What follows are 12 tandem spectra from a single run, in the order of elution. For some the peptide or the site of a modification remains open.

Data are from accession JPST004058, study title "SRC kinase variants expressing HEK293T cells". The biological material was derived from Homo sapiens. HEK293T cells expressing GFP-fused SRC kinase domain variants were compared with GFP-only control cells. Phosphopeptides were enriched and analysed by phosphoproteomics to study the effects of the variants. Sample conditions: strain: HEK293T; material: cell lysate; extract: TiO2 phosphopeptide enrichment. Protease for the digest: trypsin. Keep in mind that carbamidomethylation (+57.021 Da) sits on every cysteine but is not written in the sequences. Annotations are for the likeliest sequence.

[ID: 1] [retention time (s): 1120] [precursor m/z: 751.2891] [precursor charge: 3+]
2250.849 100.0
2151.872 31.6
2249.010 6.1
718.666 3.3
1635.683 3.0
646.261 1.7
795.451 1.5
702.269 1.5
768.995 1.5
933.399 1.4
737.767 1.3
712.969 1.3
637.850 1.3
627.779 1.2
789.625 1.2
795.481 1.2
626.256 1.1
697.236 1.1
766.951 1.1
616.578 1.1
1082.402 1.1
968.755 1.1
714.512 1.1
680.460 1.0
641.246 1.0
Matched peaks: none
Proposed peptide: unidentified

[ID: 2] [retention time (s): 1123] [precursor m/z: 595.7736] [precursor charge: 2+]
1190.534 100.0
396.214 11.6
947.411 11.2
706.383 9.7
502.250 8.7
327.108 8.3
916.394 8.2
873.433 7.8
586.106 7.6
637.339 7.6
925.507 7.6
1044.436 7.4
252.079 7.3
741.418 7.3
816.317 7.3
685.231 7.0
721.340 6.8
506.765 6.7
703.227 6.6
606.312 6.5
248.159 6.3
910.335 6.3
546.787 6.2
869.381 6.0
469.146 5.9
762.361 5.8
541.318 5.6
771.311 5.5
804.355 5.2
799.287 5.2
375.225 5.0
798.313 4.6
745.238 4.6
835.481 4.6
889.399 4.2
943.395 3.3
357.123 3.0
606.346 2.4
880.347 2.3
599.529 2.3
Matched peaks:
- y2, 248.159
- b2, 357.123
- precursor-H3PO4^2+, 546.787
- y5, 606.312
- y6, 721.340
- b7, 943.395
- b8, 1044.436
- precursor, 1190.534
Proposed peptide: Y[Phospho]LLDKDDTK (moderate, 75%); else DKY[Phospho]ESLVEK (very low, 5%)
Another sequence also explains some of the peaks.

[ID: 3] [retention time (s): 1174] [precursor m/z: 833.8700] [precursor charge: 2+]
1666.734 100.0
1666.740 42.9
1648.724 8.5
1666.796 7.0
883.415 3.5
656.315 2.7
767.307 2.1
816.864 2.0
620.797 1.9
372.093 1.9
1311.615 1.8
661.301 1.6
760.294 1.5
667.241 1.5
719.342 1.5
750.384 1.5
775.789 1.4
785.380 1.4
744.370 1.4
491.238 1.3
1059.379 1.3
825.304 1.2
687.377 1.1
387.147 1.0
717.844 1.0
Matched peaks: none
Proposed peptide: unassigned

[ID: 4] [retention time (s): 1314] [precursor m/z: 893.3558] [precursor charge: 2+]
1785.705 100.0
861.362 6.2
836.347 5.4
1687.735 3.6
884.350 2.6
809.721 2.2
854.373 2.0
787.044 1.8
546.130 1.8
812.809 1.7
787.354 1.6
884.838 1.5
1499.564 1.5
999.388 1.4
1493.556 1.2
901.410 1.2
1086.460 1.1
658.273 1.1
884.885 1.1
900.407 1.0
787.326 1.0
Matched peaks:
- b5, 658.273
- b6, 787.326
- precursor-CH4SO^2+, 861.362
- precursor-H2O^2+, 884.350
- precursor-NH3^2+, 884.838
- b7, 900.407
- y7, 999.388
- b9, 1086.460
- precursor, 1785.705
Proposed peptide: DQREEELGEY[Phospho]YM[Oxidation]K (low, 50%); else DQREEELGEYY[Phospho]M[Oxidation]K (low, 40%)
Same sequence; the site is what is uncertain.

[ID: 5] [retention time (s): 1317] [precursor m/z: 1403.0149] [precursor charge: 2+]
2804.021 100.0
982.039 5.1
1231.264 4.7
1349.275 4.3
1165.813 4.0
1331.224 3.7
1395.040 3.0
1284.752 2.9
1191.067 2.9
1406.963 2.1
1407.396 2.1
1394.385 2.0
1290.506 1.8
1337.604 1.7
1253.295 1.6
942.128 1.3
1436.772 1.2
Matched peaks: none
Proposed peptide: unknown

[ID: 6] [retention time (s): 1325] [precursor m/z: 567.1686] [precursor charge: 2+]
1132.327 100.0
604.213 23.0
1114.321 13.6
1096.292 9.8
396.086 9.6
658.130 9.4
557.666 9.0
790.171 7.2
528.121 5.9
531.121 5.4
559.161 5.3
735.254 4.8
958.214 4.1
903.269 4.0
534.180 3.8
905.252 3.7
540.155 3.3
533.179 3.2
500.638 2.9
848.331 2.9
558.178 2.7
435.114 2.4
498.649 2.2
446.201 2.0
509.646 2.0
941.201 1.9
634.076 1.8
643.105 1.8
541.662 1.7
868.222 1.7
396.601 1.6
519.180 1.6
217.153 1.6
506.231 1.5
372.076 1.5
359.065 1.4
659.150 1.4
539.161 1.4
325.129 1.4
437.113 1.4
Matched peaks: none
Proposed peptide: none found

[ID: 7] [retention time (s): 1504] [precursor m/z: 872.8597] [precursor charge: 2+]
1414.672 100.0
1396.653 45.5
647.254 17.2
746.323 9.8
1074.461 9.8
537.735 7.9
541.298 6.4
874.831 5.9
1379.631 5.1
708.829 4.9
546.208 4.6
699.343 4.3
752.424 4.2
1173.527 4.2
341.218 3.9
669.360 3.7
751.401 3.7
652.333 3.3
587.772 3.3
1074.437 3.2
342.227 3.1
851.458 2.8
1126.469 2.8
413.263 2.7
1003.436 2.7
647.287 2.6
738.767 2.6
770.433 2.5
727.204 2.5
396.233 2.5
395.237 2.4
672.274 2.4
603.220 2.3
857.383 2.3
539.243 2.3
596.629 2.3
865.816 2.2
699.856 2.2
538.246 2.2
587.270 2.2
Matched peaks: none
Proposed peptide: no peptide assigned

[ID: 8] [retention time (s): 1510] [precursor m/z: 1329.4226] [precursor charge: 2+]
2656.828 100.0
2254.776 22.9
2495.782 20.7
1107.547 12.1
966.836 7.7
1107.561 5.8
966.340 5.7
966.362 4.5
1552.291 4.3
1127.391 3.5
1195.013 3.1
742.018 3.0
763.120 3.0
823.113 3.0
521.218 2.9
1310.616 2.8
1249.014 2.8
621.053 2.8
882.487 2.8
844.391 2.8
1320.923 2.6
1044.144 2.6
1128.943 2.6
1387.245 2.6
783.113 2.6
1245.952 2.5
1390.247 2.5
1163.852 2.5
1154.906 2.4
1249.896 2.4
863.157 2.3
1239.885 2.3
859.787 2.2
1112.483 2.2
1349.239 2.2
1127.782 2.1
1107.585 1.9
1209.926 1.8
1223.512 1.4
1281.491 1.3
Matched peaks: none
Proposed peptide: none found

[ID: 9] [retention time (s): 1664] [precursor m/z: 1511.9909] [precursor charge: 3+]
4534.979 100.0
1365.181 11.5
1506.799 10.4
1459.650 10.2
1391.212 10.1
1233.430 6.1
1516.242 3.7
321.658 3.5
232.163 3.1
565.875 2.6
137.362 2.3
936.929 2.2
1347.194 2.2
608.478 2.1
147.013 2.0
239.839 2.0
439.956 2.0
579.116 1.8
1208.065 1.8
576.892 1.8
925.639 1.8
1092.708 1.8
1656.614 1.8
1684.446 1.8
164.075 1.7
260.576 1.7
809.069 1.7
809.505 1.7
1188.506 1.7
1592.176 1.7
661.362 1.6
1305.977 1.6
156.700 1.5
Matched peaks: none
Proposed peptide: no reliable match

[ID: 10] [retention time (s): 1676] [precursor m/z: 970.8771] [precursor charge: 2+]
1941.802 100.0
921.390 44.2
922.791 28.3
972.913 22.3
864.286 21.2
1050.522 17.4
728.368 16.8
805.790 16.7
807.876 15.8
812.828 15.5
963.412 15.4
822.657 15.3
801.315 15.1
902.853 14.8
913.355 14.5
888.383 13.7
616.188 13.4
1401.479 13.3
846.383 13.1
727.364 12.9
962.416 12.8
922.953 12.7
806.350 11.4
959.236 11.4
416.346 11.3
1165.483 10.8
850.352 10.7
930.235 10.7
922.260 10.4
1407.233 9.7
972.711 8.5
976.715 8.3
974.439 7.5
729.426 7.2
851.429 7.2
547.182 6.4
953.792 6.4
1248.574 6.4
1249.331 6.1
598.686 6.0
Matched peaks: none
Proposed peptide: unassigned

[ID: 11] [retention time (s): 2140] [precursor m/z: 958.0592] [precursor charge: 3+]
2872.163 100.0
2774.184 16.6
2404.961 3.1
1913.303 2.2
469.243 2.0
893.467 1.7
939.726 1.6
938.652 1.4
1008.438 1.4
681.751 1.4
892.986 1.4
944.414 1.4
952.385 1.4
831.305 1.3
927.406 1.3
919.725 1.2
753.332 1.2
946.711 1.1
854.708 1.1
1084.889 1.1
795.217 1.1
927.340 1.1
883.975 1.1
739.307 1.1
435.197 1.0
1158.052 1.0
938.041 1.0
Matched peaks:
- y3-H2O, 435.197
- b5, 469.243
- b9, 893.467
- precursor-NH3^3+, 952.385
- b18-NH3^2+, 1008.438
- precursor, 2872.163
Proposed peptide: GPSLNPVLDY[Phospho]DHGSRSQES[Phospho]GYYDR (very low, 10%); else GPSLNPVLDY[Phospho]DHGSRSQESGY[Phospho]YDR (very low, 5%); else GPSLNPVLDYDHGSRSQES[Phospho]GY[Phospho]YDR (very low, 5%); else GPSLNPVLDY[Phospho]DHGSRSQESGYY[Phospho]DR (very low, 5%)
Same sequence; the site is what is uncertain.

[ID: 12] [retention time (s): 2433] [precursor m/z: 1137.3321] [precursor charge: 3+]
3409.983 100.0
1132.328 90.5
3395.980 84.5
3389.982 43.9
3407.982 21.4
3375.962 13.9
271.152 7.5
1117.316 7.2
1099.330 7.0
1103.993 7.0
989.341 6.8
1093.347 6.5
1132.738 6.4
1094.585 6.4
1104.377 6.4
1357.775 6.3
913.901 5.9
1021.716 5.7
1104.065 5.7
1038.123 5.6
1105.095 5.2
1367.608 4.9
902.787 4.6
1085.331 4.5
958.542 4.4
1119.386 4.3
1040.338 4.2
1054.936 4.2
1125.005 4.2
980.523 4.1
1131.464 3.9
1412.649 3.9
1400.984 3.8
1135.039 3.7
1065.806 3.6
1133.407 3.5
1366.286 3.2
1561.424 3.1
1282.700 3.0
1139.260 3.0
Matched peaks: none
Proposed peptide: unidentified